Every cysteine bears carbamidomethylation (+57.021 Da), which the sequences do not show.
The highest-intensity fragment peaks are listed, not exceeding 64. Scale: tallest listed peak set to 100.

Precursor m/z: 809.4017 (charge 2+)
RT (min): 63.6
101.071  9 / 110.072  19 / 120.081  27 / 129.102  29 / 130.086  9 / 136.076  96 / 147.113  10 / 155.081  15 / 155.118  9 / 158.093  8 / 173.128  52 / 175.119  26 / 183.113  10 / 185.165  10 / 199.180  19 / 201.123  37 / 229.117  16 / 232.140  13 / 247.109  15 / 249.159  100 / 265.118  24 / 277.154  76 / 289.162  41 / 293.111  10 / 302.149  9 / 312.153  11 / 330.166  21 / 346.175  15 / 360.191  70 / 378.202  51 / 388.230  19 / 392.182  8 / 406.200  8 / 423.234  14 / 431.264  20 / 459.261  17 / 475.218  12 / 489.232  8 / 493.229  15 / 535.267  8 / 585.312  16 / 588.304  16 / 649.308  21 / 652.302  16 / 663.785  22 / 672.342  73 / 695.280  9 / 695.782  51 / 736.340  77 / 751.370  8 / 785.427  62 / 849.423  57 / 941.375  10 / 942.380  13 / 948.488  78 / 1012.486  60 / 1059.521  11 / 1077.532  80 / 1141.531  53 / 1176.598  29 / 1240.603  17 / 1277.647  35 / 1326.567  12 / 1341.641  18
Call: LYTVEYLSNM[+15.9949]VGGR
How sure: confident, 99%
PTMs: oxidation on M10; Chemical formula: C71H112N18O23S; Calculated mass: 1616.7868 Da; Explained intensity: 79%; Cleavages seen: 12 of 13; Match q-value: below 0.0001
Peak annotations:
101.071  9 none / 110.072  19 none / 120.081  27 none / 129.102  29 none / 130.086  9 none / 136.076  96 imm. Y / 147.113  10 none / 155.081  15 none / 155.118  9 none / 158.093  8 y1-NH3 / 173.128  52 internal TV-CO / 175.119  26 y1 / 183.113  10 internal TV-H2O / 185.165  10 none / 199.180  19 none / 201.123  37 internal TV / 229.117  16 internal VE / 232.140  13 y2 / 247.109  15 internal M[+15.9949]V / 249.159  100 a2 / 265.118  24 internal YT / 277.154  76 b2 / 289.162  41 y3 / 293.111  10 internal EY / 302.149  9 none / 312.153  11 internal TVE-H2O / 330.166  21 internal TVE / 346.175  15 none / 360.191  70 b3-H2O / 378.202  51 b3 / 388.230  19 y4 / 392.182  8 internal VEY / 406.200  8 internal EYL / 423.234  14 none / 431.264  20 none / 459.261  17 b4-H2O / 475.218  12 none / 489.232  8 none / 493.229  15 internal YTVE / 535.267  8 y5 / 585.312  16 y6-CH4SO / 588.304  16 b5-H2O / 649.308  21 y6 / 652.302  16 none / 663.785  22 none / 672.342  73 y7-CH4SO / 695.280  9 none / 695.782  51 none / 736.340  77 y7 / 751.370  8 b6-H2O / 785.427  62 y8-CH4SO / 849.423  57 y8 / 941.375  10 none / 942.380  13 none / 948.488  78 y9-CH4SO / 1012.486  60 y9 / 1059.521  11 none / 1077.532  80 y10-CH4SO / 1141.531  53 y10 / 1176.598  29 y11-CH4SO / 1240.603  17 y11 / 1277.647  35 y12-CH4SO / 1326.567  12 none / 1341.641  18 y12

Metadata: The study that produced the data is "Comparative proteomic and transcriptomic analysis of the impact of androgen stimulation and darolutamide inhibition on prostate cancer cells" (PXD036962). The specimen is from Homo sapiens. Recorded for this sample: strain: VCaP; material: prostate cancer cell line. Protease for the digest: trypsin. Note that the data were acquired on Q Exactive Plus with HCD fragmentation.